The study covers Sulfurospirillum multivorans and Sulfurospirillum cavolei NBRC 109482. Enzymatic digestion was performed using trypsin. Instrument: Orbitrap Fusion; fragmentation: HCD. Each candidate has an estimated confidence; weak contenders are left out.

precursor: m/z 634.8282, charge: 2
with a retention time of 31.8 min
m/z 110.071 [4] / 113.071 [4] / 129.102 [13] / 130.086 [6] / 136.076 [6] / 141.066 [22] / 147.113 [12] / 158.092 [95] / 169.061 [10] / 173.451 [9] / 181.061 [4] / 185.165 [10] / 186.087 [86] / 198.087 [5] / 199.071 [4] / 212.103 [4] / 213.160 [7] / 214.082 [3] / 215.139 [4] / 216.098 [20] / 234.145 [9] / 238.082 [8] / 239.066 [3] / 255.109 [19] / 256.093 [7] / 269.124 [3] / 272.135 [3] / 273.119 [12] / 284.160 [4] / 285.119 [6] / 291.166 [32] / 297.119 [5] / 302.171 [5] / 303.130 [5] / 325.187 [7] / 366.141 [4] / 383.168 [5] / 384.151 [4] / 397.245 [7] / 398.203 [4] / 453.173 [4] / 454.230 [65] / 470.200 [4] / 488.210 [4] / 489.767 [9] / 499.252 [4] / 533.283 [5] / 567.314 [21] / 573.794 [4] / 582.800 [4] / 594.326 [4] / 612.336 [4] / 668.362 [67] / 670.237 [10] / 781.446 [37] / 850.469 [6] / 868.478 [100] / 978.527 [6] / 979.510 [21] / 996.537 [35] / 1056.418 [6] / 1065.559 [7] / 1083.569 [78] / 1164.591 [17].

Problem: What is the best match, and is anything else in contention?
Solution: NASQSITIYGSK (near certain)

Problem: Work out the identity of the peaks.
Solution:
y8: 868.48
a2: 158.09
b2: 186.09
y10: 1083.57
y6: 668.36
y4: 454.23
y7: 781.45
y9: 996.54
y3: 291.17
y5: 567.31
y9-NH3: 979.51
internal SQ: 216.10
b3-H2O: 255.11
y1-H2O: 129.10
y1: 147.11
b3: 273.12
b2-NH3: 169.06
y9-H2O++: 489.77
y2: 234.15
b3-NH3: 256.09
y10-H2O: 1065.56
internal SQS-H2O: 285.12
y9-H2O: 978.53
Imm-Y: 136.08
y8-H2O: 850.47
y1-NH3: 130.09
internal SQ-H2O: 198.09
internal SQS: 303.13
internal SIT: 302.17
y10-H2O++: 533.28
b4-H2O: 383.17
b5-H2O: 470.20
internal SIT-H2O: 284.16
b4-NH3: 384.15
internal IT: 215.14
b5: 488.21

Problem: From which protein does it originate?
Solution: Glycolate oxidase subunit GlcD (CFH80_05615, A0A2D3WF00, Sulfurospirillum cavolei), residues 326 to 337 (shared; other genes: 2).